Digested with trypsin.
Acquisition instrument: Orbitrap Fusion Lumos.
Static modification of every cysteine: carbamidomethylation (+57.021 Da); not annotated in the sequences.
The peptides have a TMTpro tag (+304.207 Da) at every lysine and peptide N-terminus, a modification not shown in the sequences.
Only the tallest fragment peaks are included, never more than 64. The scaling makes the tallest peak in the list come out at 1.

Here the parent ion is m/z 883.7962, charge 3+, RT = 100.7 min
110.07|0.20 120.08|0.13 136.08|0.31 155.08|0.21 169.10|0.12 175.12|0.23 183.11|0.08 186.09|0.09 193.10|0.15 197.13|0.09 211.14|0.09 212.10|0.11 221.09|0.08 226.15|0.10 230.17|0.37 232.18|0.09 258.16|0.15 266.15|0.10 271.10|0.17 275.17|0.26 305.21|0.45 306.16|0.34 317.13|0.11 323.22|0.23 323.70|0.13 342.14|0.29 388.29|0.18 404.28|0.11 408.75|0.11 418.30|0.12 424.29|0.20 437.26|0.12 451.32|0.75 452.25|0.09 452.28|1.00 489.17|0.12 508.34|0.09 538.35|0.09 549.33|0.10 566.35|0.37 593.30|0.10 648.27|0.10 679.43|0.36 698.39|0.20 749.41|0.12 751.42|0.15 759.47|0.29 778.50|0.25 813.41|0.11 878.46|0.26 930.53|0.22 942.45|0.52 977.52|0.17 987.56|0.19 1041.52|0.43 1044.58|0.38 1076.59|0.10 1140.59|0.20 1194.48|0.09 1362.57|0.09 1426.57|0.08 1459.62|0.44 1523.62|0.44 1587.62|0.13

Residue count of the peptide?
The peptide has 18 residues.

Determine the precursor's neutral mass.
2648.367 Da [(m/z − 1.00728) × 3].

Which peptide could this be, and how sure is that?
  M[+15.9949]FVDEVVTGQECGVVLDK: 0.99

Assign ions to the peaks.
120.08 imm(F) | 305.21 whole tag | 317.13 CGV internal | 451.32 y1 | 452.25 b1 | 566.35 y2 | 679.43 y3 | 698.39 b3 | 749.41 b4-CH4SO | 778.50 y4 | 813.41 b4 | 878.46 b5-CH4SO | 942.45 b5 | 977.52 b6-CH4SO | 1041.52 b6 | 1076.59 b7-CH4SO | 1140.59 b7

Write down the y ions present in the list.
y1, y2, y3 and y4.